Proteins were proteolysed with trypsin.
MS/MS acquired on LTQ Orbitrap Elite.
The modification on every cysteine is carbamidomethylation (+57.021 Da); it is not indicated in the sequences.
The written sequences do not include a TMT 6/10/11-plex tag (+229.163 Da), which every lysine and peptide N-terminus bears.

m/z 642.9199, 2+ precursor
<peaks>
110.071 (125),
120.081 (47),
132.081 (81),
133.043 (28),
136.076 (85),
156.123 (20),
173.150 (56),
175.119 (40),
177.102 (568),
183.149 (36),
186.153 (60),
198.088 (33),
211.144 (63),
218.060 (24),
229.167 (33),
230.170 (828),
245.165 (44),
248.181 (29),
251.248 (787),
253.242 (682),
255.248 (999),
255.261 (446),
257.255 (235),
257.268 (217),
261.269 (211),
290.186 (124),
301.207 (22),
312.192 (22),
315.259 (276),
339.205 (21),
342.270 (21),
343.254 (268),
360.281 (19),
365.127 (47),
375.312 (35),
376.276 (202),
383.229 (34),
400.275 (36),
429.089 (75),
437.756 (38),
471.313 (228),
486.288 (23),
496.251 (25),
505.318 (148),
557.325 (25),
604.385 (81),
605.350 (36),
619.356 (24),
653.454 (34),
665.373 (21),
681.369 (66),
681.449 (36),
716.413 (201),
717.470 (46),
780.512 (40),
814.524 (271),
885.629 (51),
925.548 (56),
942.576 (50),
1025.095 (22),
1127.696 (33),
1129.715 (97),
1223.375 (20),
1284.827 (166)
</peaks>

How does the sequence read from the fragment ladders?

Taking the precursor at m/z 642.9199 with its charge of 2+, we get a neutral mass of 1283.825 Da.

y fragments, read from the C-terminus, starting with one water and one proton (19.018):
y1 376.276: +357.258 = K(+229.16)
y2 505.318: +129.042 = E
y3 604.385: +99.067 = V
y4 717.470: +113.085 = L/I
y5 814.524: +97.054 = P
y6 942.576: +128.052 = Q
Intact peptide (MH+) less the final y ion: 342.26 = L/I with the terminal +229.16

Reading from the N-terminal end, the b series starts at a proton (1.007):
b1 343.254: +342.247 = L/I with the terminal +229.16
b2 471.313: +128.059 = Q
b4 681.449: +210.136 = tentatively L/I + P, order unknown
b5 780.512: +99.063 = V
From the final b ion to the full peptide (MH+, water subtracted): 486.31 = tentatively E + K(+229.16), order unknown

IQPLVEK matches; calculated mass 1283.822 Da. The mass differences alone cannot distinguish L from I.

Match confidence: high, 99%
Fragment assignments: 230.170: whole tag, 315.259: a1, 814.524: y5, 343.254: b1, 471.313: b2, 376.276: y1, 1284.827: precursor, 505.318: y2, 604.385: y3, 925.548: y6-NH3, 942.576: y6, 717.470: y4, 780.512: b5, 681.449: b4, 653.454: a4